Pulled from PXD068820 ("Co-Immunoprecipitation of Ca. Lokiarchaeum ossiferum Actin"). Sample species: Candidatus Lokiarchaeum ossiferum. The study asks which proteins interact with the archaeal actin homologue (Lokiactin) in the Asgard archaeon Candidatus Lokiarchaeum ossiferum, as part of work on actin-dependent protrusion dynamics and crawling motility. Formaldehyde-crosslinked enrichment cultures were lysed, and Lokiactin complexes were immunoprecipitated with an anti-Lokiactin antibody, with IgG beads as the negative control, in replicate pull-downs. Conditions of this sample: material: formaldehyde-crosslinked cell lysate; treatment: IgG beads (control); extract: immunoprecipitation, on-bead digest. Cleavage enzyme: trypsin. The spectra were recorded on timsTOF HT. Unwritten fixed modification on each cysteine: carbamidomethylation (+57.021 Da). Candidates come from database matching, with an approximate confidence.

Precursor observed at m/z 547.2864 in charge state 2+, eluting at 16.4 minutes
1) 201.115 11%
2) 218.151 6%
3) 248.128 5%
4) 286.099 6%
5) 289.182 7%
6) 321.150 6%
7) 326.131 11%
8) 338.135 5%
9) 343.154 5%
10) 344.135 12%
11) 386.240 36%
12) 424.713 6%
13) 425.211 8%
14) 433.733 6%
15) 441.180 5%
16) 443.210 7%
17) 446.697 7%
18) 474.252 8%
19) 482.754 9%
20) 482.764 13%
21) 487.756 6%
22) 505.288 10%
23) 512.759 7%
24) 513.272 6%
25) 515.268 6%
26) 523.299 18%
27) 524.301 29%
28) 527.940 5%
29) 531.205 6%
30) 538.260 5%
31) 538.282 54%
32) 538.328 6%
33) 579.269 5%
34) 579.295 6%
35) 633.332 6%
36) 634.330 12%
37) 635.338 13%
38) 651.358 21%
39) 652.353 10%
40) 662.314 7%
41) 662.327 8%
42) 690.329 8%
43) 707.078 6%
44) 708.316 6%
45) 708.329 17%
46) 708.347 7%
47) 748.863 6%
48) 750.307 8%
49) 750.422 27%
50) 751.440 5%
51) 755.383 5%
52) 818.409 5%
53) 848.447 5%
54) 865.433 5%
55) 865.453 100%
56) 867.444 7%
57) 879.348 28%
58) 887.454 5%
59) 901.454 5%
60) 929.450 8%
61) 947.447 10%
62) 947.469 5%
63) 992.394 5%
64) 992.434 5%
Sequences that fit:
1. EVDVQHPAAK (confident)
Modifications: none; Calculated monoisotopic mass: 1092.5564 Da; Mass error: +1.7 ppm; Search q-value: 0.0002; Protein: Thermosome subunit alpha (NEF87_003649, A0ABY6HV21); Location: 71-80; Species: Candidatus Lokiarchaeum; Measured neutral mass: 1092.558 Da
Assignments: 865.453 y8, 538.282 parent-H2O²⁺, 386.240 y4, 750.422 y7, 651.358 y6, 523.299 y5, 708.329 b6, 482.764 y9²⁺, 634.330 y6-NH3, 326.131 b3-H2O, 690.329 b6-H2O, 474.252 y9-NH3²⁺, 929.450 b9-H2O, 425.211 b4-H2O, 443.210 b4, 289.182 y3, 424.713 y8-NH3²⁺, 218.151 y2, 947.469 b9